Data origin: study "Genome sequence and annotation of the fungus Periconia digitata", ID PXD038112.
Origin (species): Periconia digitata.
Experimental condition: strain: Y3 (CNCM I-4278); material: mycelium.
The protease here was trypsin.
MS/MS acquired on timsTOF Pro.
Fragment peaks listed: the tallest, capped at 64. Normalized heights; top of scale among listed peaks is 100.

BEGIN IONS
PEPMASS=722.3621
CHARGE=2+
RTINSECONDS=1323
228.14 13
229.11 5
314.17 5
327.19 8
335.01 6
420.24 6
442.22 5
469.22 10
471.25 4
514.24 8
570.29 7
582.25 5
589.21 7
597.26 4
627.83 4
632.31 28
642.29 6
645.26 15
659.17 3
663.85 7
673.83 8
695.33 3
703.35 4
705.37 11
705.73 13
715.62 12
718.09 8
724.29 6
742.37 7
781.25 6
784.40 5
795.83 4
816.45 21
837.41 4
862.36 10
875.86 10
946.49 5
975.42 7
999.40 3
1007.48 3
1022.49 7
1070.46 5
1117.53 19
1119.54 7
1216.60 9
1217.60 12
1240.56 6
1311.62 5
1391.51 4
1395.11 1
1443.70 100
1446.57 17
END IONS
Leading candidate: VQVDGELAPDVSSK
How sure: 0.90
Mods: none | Precursor mass error: -10.8 ppm | Protein match: 3-isopropylmalate dehydratase (PDIGIT_LOCUS10583, A0A9W4UJR9) | Protein positions: 181-194
Annotated peaks:
m/z 228.14: b2
m/z 420.24: y4
m/z 703.35: y7
m/z 816.45: y8
m/z 1117.53: y11
m/z 1216.60: y12
m/z 1217.60: y12 isotope